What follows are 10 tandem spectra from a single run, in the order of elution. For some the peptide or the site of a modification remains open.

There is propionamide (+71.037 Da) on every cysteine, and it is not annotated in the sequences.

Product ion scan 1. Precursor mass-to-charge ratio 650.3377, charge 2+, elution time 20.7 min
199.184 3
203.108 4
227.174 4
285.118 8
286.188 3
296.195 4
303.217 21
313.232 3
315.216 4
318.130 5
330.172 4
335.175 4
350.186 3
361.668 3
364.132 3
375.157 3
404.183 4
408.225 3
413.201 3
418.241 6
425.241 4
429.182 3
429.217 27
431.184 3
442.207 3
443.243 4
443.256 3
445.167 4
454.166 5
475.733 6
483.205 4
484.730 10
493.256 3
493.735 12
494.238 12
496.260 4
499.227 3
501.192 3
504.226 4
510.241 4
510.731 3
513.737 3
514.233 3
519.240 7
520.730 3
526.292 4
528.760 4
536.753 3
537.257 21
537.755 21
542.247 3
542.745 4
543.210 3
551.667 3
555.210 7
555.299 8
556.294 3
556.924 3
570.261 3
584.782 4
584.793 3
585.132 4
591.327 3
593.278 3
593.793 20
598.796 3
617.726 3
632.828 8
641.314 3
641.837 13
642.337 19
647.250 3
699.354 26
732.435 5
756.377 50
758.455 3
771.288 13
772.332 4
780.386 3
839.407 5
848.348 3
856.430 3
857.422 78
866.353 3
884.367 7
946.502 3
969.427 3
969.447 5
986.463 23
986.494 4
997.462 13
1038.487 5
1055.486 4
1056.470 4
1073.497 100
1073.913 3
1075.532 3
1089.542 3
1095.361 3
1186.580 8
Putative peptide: LISETGGSHDKR
Conf.: secure
Mods: none; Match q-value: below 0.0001; Specificity: one end was not made by the enzyme
Annotation: 199.184 -> a2; 227.174 -> b2; 286.188 -> y2-NH3; 296.195 -> b3-H2O; 303.217 -> y2; 318.130 -> int(SET); 350.186 -> y6^2+; 418.241 -> y3; 425.241 -> b4-H2O; 429.217 -> y8^2+; 443.256 -> b4; 484.730 -> y9-H2O^2+; 493.735 -> y9^2+; 494.238 -> y9^2+ isotope; 499.227 -> b10^2+; 526.292 -> b5-H2O; 537.257 -> y10^2+; 537.755 -> y10^2+ isotope; 555.299 -> y4; 584.793 -> y11-H2O^2+; 593.793 -> y11^2+; 642.337 -> y5; 699.354 -> y6; 756.377 -> y7; 839.407 -> y8-H2O; 857.422 -> y8; 969.447 -> y9-NH3; 986.463 -> y9; 997.462 -> b10; 1055.486 -> y10-H2O; 1056.470 -> y10-NH3; 1073.497 -> y10; 1186.580 -> y11

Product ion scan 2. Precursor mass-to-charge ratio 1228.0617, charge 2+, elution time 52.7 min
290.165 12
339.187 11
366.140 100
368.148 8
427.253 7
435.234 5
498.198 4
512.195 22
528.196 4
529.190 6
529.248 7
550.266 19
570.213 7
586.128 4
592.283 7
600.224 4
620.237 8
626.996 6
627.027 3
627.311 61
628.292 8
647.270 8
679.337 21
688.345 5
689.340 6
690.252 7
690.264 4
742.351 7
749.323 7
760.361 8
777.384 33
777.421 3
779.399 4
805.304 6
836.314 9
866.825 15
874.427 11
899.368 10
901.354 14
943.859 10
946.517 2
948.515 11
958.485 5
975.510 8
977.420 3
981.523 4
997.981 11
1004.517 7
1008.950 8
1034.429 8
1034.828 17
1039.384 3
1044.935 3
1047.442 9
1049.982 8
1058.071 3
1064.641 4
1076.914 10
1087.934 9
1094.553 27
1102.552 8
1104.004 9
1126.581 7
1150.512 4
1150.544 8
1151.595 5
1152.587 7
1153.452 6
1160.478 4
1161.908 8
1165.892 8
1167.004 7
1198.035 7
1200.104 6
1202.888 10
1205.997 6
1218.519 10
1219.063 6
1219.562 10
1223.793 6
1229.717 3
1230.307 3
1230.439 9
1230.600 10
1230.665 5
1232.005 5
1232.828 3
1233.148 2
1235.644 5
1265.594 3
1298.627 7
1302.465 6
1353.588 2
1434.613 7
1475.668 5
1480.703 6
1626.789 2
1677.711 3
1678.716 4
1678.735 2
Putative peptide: unassigned

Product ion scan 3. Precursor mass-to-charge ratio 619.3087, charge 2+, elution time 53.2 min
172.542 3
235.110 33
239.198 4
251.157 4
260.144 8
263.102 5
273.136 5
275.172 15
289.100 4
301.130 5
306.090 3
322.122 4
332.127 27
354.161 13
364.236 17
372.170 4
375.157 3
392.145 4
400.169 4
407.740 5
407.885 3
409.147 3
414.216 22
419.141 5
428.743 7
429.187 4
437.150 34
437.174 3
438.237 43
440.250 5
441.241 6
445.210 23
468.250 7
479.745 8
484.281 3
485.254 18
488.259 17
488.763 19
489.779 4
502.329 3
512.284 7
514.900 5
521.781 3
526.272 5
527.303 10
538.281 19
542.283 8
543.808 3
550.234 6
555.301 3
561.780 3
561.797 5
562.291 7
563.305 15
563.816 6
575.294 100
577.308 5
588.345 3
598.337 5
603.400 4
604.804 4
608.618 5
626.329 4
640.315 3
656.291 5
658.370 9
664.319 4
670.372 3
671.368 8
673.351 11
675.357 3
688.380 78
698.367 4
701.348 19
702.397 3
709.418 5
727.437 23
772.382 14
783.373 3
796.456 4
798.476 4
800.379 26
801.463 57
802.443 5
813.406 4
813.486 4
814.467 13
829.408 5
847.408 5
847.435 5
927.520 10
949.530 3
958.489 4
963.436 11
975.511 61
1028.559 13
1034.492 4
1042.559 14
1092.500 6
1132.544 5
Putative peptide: DFCIIHYAGK
Conf.: secure
Mods: only the fixed ones; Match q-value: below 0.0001; Specificity: one end was not made by the enzyme
Annotation: 235.110 -> a2; 263.102 -> b2; 273.136 -> int(HY-CO); 275.172 -> y3; 301.130 -> int(HY); 322.122 -> int(FC); 364.236 -> int(IIH); 372.170 -> int(HYA); 414.216 -> int(IHY); 419.141 -> b3-H2O; 429.187 -> int(HYAG); 437.150 -> b3; 438.237 -> y4; 479.745 -> y8-NH3^2+; 485.254 -> int(IHYA); 488.259 -> y8^2+; 488.763 -> y8^2+ isotope; 527.303 -> int(IIHY); 538.281 -> int(CIIH); 550.234 -> b4; 561.797 -> y9^2+; 575.294 -> y5; 688.380 -> y6; 772.382 -> a6; 800.379 -> b6; 801.463 -> y7; 958.489 -> y8-NH3; 963.436 -> b7; 975.511 -> y8

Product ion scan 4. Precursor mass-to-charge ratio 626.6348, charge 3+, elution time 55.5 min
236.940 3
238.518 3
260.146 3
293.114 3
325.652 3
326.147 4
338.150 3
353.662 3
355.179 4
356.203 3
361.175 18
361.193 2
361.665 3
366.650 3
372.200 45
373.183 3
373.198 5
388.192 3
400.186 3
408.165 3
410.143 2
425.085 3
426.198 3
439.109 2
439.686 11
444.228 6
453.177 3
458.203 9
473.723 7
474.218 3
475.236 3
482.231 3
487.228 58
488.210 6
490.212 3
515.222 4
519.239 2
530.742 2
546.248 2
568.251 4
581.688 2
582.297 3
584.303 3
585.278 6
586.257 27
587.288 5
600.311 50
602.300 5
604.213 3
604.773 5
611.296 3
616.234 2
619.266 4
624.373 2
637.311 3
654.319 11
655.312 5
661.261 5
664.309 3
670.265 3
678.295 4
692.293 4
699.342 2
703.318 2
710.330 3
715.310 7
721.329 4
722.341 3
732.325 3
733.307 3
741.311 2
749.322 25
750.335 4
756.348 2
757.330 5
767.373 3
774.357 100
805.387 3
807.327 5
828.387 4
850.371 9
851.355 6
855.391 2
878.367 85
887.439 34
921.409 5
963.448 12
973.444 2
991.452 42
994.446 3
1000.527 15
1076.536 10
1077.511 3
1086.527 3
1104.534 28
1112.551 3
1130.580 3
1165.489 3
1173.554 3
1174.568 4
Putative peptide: ADRDQYELLCLDNT(-18.01)R
Conf.: probable
Mods: dehydration on T14; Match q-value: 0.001; Source protein: Serotransferrin (TF, P02787)
Annotation: 293.114 -> int(YE); 326.147 -> b3-NH3; 366.650 -> b6-NH3^2+; 372.200 -> y3; 426.198 -> int(LDNT(-18.01)); 439.686 -> b7^2+; 444.228 -> y7^2+; 458.203 -> b4; 487.228 -> y4; 515.222 -> int(DRDQ); 568.251 -> b5-H2O; 582.297 -> y5-H2O; 586.257 -> b5; 600.311 -> y5; 721.329 -> a6; 749.322 -> b6; 756.348 -> y6-H2O; 757.330 -> y6-NH3; 774.357 -> y6; 850.371 -> a7; 878.367 -> b7; 887.439 -> y7; 973.444 -> b8-H2O; 991.452 -> b8; 1000.527 -> y8; 1076.536 -> a9; 1086.527 -> b9-H2O; 1104.534 -> b9; 1112.551 -> y9-NH3

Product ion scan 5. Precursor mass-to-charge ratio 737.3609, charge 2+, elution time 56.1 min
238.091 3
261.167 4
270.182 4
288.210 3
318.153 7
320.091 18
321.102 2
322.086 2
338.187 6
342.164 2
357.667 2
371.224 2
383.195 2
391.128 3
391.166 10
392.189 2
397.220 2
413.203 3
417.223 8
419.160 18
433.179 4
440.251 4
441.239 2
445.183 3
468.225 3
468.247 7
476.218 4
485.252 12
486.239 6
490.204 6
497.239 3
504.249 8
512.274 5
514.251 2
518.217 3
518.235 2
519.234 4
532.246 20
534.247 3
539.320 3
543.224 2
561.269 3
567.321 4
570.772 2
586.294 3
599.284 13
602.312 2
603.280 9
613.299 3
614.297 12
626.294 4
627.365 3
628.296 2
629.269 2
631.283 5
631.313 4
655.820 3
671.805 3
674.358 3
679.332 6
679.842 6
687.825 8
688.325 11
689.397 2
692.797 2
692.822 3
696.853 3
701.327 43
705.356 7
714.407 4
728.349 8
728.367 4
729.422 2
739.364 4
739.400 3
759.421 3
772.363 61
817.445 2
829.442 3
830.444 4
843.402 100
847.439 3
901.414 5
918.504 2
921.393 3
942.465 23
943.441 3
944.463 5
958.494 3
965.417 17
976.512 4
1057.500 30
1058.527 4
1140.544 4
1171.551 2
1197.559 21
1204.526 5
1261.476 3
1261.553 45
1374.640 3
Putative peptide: VIGM(+15.99)DVAASEFYR
Conf.: secure
Mods: oxidation on M4; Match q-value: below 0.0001; Specificity: one end was not made by the enzyme
Annotation: 270.182 -> b3; 320.091 -> int(GM(+15.99)D); 338.187 -> y2; 413.203 -> y7-H2O^2+; 417.223 -> b4; 419.160 -> int(GM(+15.99)DV); 433.179 -> int(IGM(+15.99)D); 468.225 -> y3-NH3; 468.247 -> b5-CH4SO; 485.252 -> y3; 504.249 -> a5; 532.246 -> b5; 599.284 -> y11-CH4SO^2+; 613.299 -> b6-H2O; 614.297 -> y4; 631.283 -> y11^2+; 631.313 -> b6; 655.820 -> y12-CH4SO^2+; 687.825 -> y12^2+; 688.325 -> y12^2+ isotope; 701.327 -> y5; 705.356 -> precursor-CH4SO^2+; 728.349 -> precursor-H2O^2+; 772.363 -> y6; 843.402 -> y7; 942.465 -> y8; 1057.500 -> y9; 1197.559 -> y11-CH4SO; 1204.526 -> y10; 1261.553 -> y11; 1374.640 -> y12

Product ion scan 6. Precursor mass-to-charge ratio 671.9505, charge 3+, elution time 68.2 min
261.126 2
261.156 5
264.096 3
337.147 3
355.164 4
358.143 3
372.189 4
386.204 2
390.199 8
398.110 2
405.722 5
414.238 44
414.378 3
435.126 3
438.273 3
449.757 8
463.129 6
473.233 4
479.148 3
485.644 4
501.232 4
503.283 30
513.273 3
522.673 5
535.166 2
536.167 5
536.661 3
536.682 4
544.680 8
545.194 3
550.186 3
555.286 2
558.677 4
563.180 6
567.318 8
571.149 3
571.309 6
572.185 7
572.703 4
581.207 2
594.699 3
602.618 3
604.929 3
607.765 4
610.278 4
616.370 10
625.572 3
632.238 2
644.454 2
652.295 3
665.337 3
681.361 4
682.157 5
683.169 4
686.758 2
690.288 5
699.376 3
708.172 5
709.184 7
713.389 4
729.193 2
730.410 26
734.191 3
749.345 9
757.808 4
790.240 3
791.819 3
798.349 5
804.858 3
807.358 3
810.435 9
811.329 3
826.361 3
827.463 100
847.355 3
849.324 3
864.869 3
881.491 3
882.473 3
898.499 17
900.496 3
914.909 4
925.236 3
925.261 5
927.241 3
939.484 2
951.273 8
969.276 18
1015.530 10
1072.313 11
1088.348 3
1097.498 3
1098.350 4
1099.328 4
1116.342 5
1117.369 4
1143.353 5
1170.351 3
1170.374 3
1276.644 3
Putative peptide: DATNVGDEGGFAPNILENK and an iron(III) ion in place of three protons (+52.911 Da), position not fixed by the fragments
Conf.: probable
Source protein: Alpha-enolase (ENO1, P06733)
Annotation: 261.156 -> y2; 372.189 -> y3-H2O; 386.204 -> int(ATNV); 390.199 -> y3; 405.722 -> y7-NH3^2+; 414.238 -> y7^2+; 438.273 -> int(PNIL); 449.757 -> y8^2+; 473.233 -> a5; 501.232 -> b5; 503.283 -> y4; 567.318 -> int(PNILE); 571.309 -> y11-H2O^2+; 616.370 -> y5; 681.361 -> int(PNILEN); 713.389 -> y6-NH3; 730.410 -> y6; 810.435 -> y7-NH3; 827.463 -> y7; 898.499 -> y8; 951.273 -> b10-H2O; 969.276 -> b10; 1088.348 -> a11; 1099.328 -> b11-NH3; 1116.342 -> b11; 1170.351 -> b12-NH3

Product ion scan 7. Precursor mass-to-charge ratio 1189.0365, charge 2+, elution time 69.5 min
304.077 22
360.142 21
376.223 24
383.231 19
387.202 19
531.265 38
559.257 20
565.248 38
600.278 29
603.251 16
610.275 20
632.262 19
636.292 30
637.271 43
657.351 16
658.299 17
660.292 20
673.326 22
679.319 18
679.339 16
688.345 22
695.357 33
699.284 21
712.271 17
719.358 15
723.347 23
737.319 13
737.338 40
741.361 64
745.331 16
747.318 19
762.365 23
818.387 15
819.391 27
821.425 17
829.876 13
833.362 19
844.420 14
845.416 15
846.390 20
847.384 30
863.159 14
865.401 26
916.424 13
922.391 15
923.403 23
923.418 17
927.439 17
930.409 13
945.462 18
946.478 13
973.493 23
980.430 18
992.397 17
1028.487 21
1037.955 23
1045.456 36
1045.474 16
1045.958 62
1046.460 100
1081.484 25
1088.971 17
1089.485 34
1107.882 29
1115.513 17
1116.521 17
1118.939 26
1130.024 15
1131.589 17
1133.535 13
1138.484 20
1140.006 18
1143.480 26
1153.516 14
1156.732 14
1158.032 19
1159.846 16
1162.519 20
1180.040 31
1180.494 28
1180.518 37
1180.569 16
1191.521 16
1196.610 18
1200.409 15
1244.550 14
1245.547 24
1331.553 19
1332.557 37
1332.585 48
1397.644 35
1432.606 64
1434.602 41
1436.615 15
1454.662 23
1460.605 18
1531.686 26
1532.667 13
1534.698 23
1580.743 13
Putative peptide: VTSPCCIVTSTYGWTANM(+15.99)ER
Conf.: secure
Mods: oxidation on M18; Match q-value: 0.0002; Source protein: Heat shock protein HSP 90-alpha (HSP90AA1, P07900); Specificity: one end was not made by the enzyme
Annotation: 387.202 -> y3-CH4SO; 559.257 -> b5; 565.248 -> y4; 673.326 -> y6-CH4SO; 737.319 -> y6; 818.387 -> a7; 846.390 -> b7; 916.424 -> y8-CH4SO; 923.403 -> y7; 927.439 -> b8-H2O; 945.462 -> b8; 980.430 -> y8; 1028.487 -> b9-H2O; 1045.456 -> y17^2+; 1045.958 -> y17^2+ isotope; 1046.460 -> y17^2+ 2nd isotope; 1088.971 -> y18^2+; 1115.513 -> b10-H2O; 1116.521 -> b10-H2O isotope; 1133.535 -> b10; 1143.480 -> y9; 1180.040 -> precursor-H2O^2+; 1180.518 -> precursor-NH3^2+; 1244.550 -> y10; 1331.553 -> y11; 1397.644 -> b12; 1432.606 -> y12; 1454.662 -> b13; 1531.686 -> y13

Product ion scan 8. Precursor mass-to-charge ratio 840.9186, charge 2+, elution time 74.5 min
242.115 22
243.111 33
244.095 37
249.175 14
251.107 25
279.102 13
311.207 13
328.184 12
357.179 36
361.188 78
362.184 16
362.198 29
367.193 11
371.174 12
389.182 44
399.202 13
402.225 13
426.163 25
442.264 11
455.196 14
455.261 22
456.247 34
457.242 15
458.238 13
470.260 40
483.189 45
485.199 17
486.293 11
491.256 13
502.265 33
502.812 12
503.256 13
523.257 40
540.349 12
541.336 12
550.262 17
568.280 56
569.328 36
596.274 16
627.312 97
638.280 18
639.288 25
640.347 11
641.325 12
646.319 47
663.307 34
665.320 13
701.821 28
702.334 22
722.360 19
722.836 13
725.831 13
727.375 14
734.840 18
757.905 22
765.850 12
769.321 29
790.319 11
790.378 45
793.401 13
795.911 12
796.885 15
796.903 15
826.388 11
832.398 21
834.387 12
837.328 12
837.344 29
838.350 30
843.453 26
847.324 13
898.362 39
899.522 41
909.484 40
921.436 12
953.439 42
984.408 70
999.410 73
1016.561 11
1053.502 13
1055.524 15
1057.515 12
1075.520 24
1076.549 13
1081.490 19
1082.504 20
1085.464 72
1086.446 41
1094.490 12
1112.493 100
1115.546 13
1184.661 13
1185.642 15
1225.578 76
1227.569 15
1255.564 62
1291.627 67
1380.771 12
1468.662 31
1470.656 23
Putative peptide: VIN(+0.98)QILTEMDGMSTK
Conf.: probable
Mods: deamidation on N3; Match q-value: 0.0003; Source protein: Transitional endoplasmic reticulum ATPase (VCP, P55072)
Annotation: 328.184 -> b3; 357.179 -> int(IN(+0.98)Q); 456.247 -> b4; 470.260 -> int(IN(+0.98)QI); 523.257 -> y5; 541.336 -> a5; 569.328 -> b5; 638.280 -> y6; 725.831 -> y13-H2O^2+; 734.840 -> y13^2+; 769.321 -> y7; 832.398 -> precursor-NH3^2+; 898.362 -> y8; 999.410 -> y9; 1094.490 -> y10-H2O; 1112.493 -> y10; 1225.578 -> y11; 1468.662 -> y13

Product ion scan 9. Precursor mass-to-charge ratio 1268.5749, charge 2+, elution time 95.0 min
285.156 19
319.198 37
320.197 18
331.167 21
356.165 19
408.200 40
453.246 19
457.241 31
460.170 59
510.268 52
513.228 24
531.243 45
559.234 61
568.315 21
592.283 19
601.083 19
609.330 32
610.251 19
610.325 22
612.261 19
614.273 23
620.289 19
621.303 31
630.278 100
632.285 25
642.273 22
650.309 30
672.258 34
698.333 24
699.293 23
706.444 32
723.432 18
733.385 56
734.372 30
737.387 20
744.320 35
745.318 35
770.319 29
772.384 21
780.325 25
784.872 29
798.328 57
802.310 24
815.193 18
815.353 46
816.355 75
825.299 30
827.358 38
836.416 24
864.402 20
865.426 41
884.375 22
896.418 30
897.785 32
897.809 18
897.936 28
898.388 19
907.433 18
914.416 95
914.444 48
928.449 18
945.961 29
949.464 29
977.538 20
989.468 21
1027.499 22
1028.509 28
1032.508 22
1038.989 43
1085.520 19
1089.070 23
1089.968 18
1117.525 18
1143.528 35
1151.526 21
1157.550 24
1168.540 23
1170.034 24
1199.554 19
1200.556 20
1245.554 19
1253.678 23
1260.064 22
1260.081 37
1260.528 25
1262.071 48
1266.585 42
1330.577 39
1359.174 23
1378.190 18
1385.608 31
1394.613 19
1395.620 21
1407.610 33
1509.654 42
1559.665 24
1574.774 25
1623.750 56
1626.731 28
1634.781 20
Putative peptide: AEGSDVANAVLDGADCIMLS(+27.99)GETAK
Conf.: favoured
Annotation: 285.156 -> int(VAN); 319.198 -> y3; 460.170 -> b5; 531.243 -> a6; 559.234 -> b6; 612.261 -> b7-H2O; 620.289 -> y6; 630.278 -> b7; 733.385 -> y7; 744.320 -> b8; 798.328 -> b9-NH3; 815.353 -> b9; 864.402 -> y8; 896.418 -> b10-H2O; 914.416 -> b10; 989.468 -> y19^2+; 1027.499 -> b11; 1038.989 -> y20^2+; 1151.526 -> y10; 1168.540 -> y23^2+; 1199.554 -> b13; 1200.556 -> b13 isotope; 1260.064 -> precursor-NH3^2+; 1266.585 -> y11; 1385.608 -> b15; 1394.613 -> y13; 1395.620 -> y13 isotope; 1509.654 -> y14; 1559.665 -> b16

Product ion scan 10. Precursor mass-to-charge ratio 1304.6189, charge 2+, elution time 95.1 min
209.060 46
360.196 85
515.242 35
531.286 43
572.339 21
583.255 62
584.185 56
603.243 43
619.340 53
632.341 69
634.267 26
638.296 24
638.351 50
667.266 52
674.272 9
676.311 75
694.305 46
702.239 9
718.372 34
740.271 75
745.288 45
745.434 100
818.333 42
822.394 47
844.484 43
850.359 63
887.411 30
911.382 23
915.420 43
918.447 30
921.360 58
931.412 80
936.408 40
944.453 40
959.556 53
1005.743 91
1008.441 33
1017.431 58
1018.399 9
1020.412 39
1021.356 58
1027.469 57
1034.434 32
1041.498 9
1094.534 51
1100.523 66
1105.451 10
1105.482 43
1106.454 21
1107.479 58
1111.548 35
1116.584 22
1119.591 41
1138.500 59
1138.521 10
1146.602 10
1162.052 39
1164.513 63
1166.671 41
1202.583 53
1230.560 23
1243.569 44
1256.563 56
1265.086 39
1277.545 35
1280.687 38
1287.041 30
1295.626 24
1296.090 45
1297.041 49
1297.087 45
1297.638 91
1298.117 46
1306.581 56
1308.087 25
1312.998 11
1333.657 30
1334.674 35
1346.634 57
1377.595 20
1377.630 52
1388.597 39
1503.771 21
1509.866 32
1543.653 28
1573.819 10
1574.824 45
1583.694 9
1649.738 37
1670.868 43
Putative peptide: LNEDMACSVAGITSDAN(+0.98)VLTNELR
Conf.: probable
Mods: deamidation on N17; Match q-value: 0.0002; Source protein: Proteasome subunit alpha type-4 (PSMA4, P25789)
Annotation: 531.286 -> y4; 603.243 -> b5; 632.341 -> y5; 674.272 -> b6; 745.434 -> y6; 844.484 -> y7; 1034.434 -> b9; 1105.451 -> b10; 1295.626 -> precursor-H2O^2+; 1296.090 -> precursor-NH3^2+; 1333.657 -> y12; 1503.771 -> y14; 1574.824 -> y15; 1649.738 -> b16

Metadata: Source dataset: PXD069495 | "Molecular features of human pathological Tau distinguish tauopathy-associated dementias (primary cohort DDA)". Origin (species): Homo sapiens. Sample details: material: cerebral cortex; clinical group: Alzheimer disease; extract: sarkosyl-insoluble fraction. Digestion: trypsin. Which instrument? timsTOF Pro.